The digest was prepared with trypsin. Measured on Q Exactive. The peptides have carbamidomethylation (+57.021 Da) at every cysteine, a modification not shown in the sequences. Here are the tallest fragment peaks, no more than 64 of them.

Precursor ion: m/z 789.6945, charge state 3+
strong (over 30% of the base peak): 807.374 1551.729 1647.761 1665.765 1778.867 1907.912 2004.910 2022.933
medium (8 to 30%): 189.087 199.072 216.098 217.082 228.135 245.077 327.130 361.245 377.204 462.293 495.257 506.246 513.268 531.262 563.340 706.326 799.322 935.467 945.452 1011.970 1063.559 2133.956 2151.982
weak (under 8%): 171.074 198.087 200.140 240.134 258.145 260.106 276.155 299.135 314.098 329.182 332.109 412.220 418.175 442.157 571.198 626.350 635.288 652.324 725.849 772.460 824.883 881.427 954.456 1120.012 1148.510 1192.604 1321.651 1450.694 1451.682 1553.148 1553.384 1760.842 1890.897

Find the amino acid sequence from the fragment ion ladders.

With m/z 789.6945 and charge 3+, the precursor has a neutral mass of 2366.062 Da.

In the y series, reading runs from the C-terminus and begins at water plus a proton (19.018):
y2 276.155: +257.137 = a gap that could be E + K, or R + T
y3 377.204: +101.049 = T
y4 506.246: +129.042 = E
y5 635.288: +129.042 = E
y6 706.326: +71.038 = A
y7 807.374: +101.048 = T
y8 935.467: +128.093 = K
y9 1063.559: +128.092 = K
y10 1192.604: +129.045 = E
y11 1321.651: +129.047 = E
y12 1450.694: +129.043 = E
y13 1551.729: +101.035 = T
y15 1778.867: +227.138 = a gap that could be A + R, or L/I + N, or Q + V
y16 1907.912: +129.045 = E
y17 2022.933: +115.021 = D
y18 2151.982: +129.049 = E
From the final y ion to the whole peptide (MH+): 215.09 = a gap that could be N + T, or Q + S

From these steps alone: <215.09>EDE<227.138>TEEEKKTAEET<257.137>.

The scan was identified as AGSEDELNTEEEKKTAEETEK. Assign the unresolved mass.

AGS accounts for the 215.09 gap (calc. 215.091).
LN accounts for the 227.138 gap (calc. 227.127).
EK accounts for the 257.137 gap (calc. 257.138).
Calculated mass 2366.061 Da; observed 2366.062 Da.

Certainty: secure, 99%
Ions assigned: internal SE-CO 189.087; b3-H2O 198.087; internal SE-H2O 199.072; internal LN-CO 200.140; b3 216.098; internal SE 217.082; internal LN 228.135; internal ED 245.077; y2-H2O 258.145; y2 276.155; internal SED-H2O 314.098; b4-H2O 327.130; internal LNT 329.182; internal SED 332.109; y3 377.204; b5-H2O 442.157; y4 506.246; b6-H2O 571.198; y5 635.288; y11-H2O^2 652.324; y6 706.326; y12^2 725.849; y7 807.374; y14-NH3^2 824.883; y15-NH3^2 881.427; y8 935.467; y16-H2O^2 945.452; y16^2 954.456; y17^2 1011.970; y9 1063.559; y19^2 1120.012; y20^2 1148.510; y10 1192.604; y11 1321.651; y12 1450.694; y13 1551.729; y14-H2O 1647.761; y15-H2O 1760.842; y15 1778.867; y16-NH3 1890.897; y16 1907.912; y17-H2O 2004.910; y17 2022.933; y18-H2O 2133.956; y18 2151.982